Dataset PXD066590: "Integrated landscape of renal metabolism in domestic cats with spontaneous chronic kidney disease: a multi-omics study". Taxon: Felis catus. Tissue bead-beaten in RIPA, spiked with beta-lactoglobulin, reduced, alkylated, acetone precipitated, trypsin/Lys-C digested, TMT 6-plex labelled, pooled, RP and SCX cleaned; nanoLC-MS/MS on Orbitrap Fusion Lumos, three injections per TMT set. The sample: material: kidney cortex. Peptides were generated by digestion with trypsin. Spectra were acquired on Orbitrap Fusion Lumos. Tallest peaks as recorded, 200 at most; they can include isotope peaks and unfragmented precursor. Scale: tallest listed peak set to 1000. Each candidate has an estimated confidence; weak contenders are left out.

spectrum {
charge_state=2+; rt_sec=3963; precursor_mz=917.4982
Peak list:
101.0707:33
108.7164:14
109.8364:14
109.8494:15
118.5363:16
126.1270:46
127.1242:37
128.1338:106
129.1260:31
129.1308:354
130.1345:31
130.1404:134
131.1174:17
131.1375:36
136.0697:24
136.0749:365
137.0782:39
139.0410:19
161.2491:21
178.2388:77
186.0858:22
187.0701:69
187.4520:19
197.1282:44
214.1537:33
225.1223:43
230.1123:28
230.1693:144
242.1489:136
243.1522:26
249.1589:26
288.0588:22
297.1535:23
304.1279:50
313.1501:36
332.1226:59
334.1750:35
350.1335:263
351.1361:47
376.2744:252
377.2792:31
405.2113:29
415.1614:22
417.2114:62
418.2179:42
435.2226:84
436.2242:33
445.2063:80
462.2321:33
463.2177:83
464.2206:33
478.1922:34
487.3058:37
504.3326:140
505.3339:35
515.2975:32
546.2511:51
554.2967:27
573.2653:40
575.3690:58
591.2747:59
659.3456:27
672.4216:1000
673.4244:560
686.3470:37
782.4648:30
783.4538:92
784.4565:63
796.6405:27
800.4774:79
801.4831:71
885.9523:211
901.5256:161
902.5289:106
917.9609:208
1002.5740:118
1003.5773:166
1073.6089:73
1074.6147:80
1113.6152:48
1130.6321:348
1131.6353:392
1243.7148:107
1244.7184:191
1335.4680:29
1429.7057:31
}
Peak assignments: 376.2744 [y1+], 504.3326 [y2+], 575.3690 [y3+], 672.4216 [y4+], 800.4774 [y5+], 901.5256 [y6+], 1002.5740 [y7+], 1073.6089 [y8+], 1130.6321 [y9+], 1243.7148 [y10+], 187.0701 [b2+], 350.1335 [b3+], 463.2177 [b4+], 591.2747 [b5+], 487.3058 [y2-NH3+], 783.4538 [y5-NH3+], 1113.6152 [y9-NH3+], 332.1226 [b3-H2O+], 445.2063 [b4-H2O+], 573.2653 [b5-H2O+], 686.3470 [b6-H2O+], 435.2226 [a4+], 214.1537 [internal LQ-CO], 230.1123 [internal TQ], 242.1489 [internal LQ], 297.1535 [internal QPA], 334.1750 [internal GYL], 405.2113 [internal YLQ], 462.2321 [internal GYLQ], 101.0707 [imm(Q)], 136.0749 [imm(Y)], 230.1693 [cleaved tag], 126.1270 [reporter ion], 127.1242 [reporter ion], 128.1338 [reporter ion], 129.1260 [reporter ion], 129.1308 [reporter ion], 130.1345 [reporter ion], 130.1404 [reporter ion], 131.1375 [reporter ion], 137.0782 [imm(Y) isotope], 243.1522 [internal LQ isotope], 351.1361 [b3+ isotope], 377.2792 [y1+ isotope], 436.2242 [a4+ isotope], 464.2206 [b4+ isotope], 505.3339 [y2+ isotope], 673.4244 [y4+ isotope], 784.4565 [y5-NH3+ isotope], 801.4831 [y5+ isotope], 902.5289 [y6+ isotope], 1074.6147 [y8+ isotope], 1131.6353 [y9+ isotope]
Top candidate: EGYLQIGATTQPAQK[+229.1629]
Certainty: 0.99
Lower-ranked matches: none close
Mods: a TMT 6/10/11-plex tag on K15
Calculated monoisotopic mass: 1832.9835 Da
Matched intensity: 79%
Cleavages seen: 13 of 14
Precursor neutral mass: 1832.982 Da
Order not fixed by the main ion series: E1-G2